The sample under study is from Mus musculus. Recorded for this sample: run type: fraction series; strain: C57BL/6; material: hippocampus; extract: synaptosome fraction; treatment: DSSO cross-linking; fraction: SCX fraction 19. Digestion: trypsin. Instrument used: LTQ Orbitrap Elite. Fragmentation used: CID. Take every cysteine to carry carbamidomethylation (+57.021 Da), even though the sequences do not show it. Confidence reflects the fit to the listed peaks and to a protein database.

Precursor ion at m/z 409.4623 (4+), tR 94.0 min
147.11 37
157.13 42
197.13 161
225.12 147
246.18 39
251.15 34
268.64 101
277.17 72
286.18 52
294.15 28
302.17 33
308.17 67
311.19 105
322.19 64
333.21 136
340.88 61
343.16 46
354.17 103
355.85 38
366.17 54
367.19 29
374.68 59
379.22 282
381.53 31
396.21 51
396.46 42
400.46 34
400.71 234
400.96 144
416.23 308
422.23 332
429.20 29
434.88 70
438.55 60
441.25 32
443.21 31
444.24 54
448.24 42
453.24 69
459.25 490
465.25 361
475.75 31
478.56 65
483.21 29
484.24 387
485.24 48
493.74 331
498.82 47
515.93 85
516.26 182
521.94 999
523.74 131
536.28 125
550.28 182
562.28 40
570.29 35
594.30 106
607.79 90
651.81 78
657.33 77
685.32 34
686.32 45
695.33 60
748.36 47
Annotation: y1 at 147.11 | a2 at 157.13 | y2 at 246.18 | int(LH) at 251.15 | b5 2+ at 268.64 | b3 at 322.19 | y3 at 333.21 | y6-NH3 2+ at 366.17 | y9 3+ at 367.19 | y6 2+ at 374.68 | b11 3+ at 434.88 | y11 3+ at 438.55 | y7 2+ at 443.21 | b8 2+ at 444.24 | y4 at 448.24 | int(LHVD) at 465.25 | y12 3+ at 484.24 | y8 2+ at 493.74 | y13 3+ at 521.94 | b5 at 536.28 | y9 2+ at 550.28 | y5 at 562.28 | b10 2+ at 594.30 | y10 2+ at 607.79 | b11 2+ at 651.81 | y11 2+ at 657.33 | b12-H2O 2+ at 686.32 | b12 2+ at 695.33 | y6 at 748.36
Best hit: ALHVDITHWNDSVK 99%
Modifications: none
Molecular formula: C73H111N21O22
Matched intensity: 51%
Bond coverage: 13 of 13
Source protein: Dihydropyrimidinase-related protein 3 (Dpysl3, Q62188)
Protein positions: 136-149
Precursor neutral mass: 1633.820 Da
Peptide ends: one end was not made by the enzyme
Stretches of unproven order: none